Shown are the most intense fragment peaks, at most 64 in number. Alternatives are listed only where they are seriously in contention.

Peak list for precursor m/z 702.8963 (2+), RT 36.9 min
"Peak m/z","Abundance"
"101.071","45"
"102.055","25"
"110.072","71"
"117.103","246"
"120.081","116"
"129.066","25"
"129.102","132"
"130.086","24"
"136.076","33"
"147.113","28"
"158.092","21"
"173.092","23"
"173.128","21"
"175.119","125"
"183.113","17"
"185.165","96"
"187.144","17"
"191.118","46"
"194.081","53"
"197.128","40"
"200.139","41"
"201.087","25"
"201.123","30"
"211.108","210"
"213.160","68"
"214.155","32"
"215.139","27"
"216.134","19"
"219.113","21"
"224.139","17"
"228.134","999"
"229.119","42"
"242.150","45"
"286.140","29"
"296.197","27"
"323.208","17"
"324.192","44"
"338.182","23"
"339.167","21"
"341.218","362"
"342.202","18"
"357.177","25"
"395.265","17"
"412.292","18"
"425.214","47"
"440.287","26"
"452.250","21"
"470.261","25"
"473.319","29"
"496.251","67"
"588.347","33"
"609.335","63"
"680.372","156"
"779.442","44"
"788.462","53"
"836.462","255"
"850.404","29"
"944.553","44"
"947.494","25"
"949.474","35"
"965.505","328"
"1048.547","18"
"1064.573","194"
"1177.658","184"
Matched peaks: [(175.119, "y1"), (338.182, "y2"), (425.214, "y3"), (496.251, "y4"), (609.335, "y5"), (680.372, "y6"), (779.442, "y7"), (836.462, "y8"), (965.505, "y9"), (1064.573, "y10"), (1177.658, "y11"), (228.134, "b2"), (341.218, "b3"), (440.287, "b4"), (158.092, "y1-NH3"), (947.494, "y9-H2O"), (211.108, "b2-NH3"), (323.208, "b3-H2O"), (324.192, "b3-NH3"), (200.139, "a2"), (412.292, "a4"), (185.165, "internal LV-CO"), (201.123, "internal VE-CO"), (213.160, "internal LV"), (214.155, "internal QL-CO"), (229.119, "internal VE"), (242.150, "internal QL"), (286.140, "internal VEG"), (342.202, "internal LVE"), (357.177, "internal EGVA"), (470.261, "internal QLVE"), (101.071, "immonium Q"), (102.055, "immonium E"), (136.076, "immonium Y")]
Peptide: VQLVEGVALASYR (99%)
Modifications: none | Elemental formula: C63H105N17O19 | Precursor mass error: +0.6 ppm | Cleavages seen: 11 of 12 | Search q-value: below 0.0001 | Measured neutral mass: 1403.778 Da | Stretches of unproven order: V1-Q2

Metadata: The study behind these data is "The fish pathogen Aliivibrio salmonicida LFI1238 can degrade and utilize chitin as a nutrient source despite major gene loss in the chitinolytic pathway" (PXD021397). The sample was obtained from Aliivibrio salmonicida LFI1238. Conditions of this sample: strain: LFI1238; medium: minimal medium with 1% beta-chitin as sole carbon source; time: mid-exponential phase. Proteins were cut into peptides with trypsin. The instrument in this experiment was Q Exactive; ions were fragmented by HCD.